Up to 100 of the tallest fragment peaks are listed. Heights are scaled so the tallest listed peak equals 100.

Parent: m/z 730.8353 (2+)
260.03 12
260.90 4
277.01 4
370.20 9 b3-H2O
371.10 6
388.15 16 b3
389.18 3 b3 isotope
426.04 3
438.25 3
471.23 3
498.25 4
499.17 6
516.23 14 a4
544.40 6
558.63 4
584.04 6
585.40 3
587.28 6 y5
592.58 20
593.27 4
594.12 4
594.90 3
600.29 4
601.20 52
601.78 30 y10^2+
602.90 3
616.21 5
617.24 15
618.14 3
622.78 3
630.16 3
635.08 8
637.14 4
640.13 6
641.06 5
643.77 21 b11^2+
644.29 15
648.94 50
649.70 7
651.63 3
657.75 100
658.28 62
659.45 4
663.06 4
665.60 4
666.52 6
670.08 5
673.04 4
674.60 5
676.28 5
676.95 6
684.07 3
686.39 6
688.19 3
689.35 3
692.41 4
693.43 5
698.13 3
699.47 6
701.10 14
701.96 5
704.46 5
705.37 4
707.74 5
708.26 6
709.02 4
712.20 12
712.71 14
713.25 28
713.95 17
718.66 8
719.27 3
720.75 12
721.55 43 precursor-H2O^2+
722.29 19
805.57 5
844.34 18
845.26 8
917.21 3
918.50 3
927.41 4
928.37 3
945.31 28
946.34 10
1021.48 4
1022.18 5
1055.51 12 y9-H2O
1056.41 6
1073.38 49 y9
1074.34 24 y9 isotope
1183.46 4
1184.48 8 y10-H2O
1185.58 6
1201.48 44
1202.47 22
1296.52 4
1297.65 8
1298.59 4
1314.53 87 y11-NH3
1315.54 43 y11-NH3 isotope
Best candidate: EEERENSEVSPR (toss-up, 55%); or SAVEEEDTENPLK (long shot, 15%)

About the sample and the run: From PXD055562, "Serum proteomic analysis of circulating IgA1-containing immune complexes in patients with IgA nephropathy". Sample: Homo sapiens. The sample: material: blood serum; extract: monomeric IgA1 fraction. Digestion protease: trypsin. Measurements were performed with LTQ Orbitrap Velos as the instrument. Expect fragment mass errors of up to 0.5 m/z.